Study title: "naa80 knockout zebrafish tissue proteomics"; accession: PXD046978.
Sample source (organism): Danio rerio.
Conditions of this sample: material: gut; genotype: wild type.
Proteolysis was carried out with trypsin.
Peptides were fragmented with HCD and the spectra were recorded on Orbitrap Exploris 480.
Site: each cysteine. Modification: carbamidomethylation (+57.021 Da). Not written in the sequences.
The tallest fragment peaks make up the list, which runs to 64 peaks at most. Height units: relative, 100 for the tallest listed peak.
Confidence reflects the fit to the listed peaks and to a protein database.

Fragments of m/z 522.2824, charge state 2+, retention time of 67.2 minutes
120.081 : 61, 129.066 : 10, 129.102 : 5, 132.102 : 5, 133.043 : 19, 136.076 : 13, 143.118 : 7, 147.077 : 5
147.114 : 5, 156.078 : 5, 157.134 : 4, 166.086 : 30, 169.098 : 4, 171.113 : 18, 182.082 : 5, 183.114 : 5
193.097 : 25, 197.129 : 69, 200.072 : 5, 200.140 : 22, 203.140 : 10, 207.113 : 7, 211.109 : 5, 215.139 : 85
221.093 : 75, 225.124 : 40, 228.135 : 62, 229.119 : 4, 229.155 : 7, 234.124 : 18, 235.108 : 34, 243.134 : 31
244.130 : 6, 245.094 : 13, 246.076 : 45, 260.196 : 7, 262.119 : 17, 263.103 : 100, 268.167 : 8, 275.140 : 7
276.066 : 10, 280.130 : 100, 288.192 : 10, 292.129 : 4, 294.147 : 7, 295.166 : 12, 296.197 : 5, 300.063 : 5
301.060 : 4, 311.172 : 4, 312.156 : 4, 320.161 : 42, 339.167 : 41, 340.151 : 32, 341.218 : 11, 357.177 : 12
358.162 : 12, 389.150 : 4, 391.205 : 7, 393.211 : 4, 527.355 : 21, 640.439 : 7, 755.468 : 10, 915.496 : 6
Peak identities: 147.114 (y(1) +K); 260.196 (y(2) +L); 527.355 (y(5) +PAV); 640.439 (y(6) +L); 755.468 (y(7) +D); 915.496 (y(8) +C); 129.066 (b(2) +GA); 129.102 (y(1)-H2O); 133.043 (imm. C(cam))
Top hit: GACDLPAVLK
Assignment confidence: 0.90
Elemental formula: C45H78N12O14S
Precursor mass error: +2.0 ppm
Matched intensity: 7%
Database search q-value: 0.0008
Species: Danio rerio